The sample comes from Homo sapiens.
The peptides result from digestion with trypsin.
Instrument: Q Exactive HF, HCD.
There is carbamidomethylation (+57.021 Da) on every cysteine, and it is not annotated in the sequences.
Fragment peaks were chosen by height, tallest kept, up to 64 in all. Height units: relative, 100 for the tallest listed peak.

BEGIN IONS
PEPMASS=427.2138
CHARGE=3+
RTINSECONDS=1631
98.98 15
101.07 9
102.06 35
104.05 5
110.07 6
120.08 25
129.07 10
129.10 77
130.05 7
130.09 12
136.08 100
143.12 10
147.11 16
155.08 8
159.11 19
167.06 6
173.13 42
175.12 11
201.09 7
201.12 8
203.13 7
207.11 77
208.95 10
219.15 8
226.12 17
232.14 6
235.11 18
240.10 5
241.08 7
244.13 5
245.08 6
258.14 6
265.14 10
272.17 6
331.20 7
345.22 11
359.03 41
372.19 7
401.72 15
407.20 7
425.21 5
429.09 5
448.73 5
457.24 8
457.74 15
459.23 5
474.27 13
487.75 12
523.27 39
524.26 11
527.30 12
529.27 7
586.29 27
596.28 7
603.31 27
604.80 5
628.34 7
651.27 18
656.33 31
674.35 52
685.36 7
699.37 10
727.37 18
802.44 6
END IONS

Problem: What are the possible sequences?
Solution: AYAGDKAEEIGR
ID confidence: secure, 99%

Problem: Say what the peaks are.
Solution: 101.07: AG-CO internal; 102.06: imm(E); 129.07: AG internal; 136.08: imm(Y); 175.12: y1; 201.09: AE internal; 207.11: a2; 232.14: y2; 235.11: b2; 244.13: DK internal; 345.22: y3; 372.19: AGDK internal; 401.72: y7++; 457.24: y4-NH3; 459.23: y8++; 474.27: y4; 487.75: y9++; 523.27: y10++; 603.31: y5; 604.80: y11++; 656.33: y6-H2O; 674.35: y6; 802.44: y7

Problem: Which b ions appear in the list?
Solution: b2.